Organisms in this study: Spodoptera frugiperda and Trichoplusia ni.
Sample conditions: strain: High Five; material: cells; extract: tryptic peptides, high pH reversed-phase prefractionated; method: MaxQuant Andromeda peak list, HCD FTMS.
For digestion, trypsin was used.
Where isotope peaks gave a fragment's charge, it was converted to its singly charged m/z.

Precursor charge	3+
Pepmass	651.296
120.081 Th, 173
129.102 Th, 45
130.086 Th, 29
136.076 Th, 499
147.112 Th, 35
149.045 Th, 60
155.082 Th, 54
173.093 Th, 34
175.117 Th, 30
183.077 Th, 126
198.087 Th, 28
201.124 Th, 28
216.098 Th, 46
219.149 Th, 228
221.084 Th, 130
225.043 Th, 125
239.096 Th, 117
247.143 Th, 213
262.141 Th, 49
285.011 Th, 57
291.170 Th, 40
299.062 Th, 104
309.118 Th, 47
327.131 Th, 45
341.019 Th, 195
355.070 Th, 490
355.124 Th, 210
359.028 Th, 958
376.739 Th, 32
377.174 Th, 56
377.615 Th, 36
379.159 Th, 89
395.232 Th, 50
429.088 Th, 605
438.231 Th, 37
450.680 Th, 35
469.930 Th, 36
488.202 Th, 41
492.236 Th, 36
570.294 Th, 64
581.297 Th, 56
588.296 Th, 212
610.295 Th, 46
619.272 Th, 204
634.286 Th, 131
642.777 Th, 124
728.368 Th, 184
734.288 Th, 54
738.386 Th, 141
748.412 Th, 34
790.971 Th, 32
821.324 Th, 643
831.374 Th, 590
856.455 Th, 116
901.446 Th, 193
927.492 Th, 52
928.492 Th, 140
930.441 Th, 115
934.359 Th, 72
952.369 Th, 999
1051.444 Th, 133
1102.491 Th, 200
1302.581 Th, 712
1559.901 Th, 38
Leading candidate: VFLYTNYVMSDNQDDK
Confidence in the match: high, 99%
Close rivals: none
Formula: C86H126N20O30S | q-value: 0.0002 | Precursor neutral mass: 1950.866 Da | Stretches of unproven order: V1-F2, L3-N6, N12-Q13
Peak annotations: {"imm. F": 120.081, "y1-H2O": 129.102, "y1-NH3": 130.086, "imm. Y": 136.076, "y1": 147.112, "a2": 219.149, "b2": 247.143, "y2": 262.141, "y3": 377.174, "internal-YTN": 379.159, "y4-NH3": 488.202, "y5": 619.272, "y6": 734.288, "b6": 738.386, "y7": 821.324, "b7": 901.446, "y8-H2O": 934.359, "y8": 952.369, "y9": 1051.444}